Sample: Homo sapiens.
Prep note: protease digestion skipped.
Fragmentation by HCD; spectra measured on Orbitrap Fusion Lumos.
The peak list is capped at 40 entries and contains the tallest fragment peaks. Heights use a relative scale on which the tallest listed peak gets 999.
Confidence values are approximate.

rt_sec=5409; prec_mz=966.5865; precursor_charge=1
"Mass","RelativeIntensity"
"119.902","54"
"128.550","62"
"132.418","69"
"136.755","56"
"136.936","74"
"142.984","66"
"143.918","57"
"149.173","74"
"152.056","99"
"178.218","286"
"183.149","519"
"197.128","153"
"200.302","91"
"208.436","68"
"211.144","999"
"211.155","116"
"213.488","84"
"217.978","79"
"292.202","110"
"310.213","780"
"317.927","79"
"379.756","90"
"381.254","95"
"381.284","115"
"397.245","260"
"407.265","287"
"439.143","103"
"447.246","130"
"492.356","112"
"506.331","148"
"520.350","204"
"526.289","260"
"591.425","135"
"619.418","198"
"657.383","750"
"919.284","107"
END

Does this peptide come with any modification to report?
Nope.

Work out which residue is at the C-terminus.
It is leucine or isoleucine (L/I).

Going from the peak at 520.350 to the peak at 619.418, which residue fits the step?
A gap of 99.068 fits valine (V), residue mass 99.068.

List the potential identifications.
IPVPIVSEL
Probability correct: 99%
Other candidates: none found

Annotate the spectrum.
183.15 (a2), 197.13 (int(PV)), 211.14 (b2), 310.21 (b3), 397.25 (int(PIVS)), 407.27 (b4), 447.25 (y4), 492.36 (a5), 506.33 (int(PVPIV)), 520.35 (b5), 526.29 (int(PIVSE)), 591.43 (a6), 619.42 (b6), 657.38 (y6)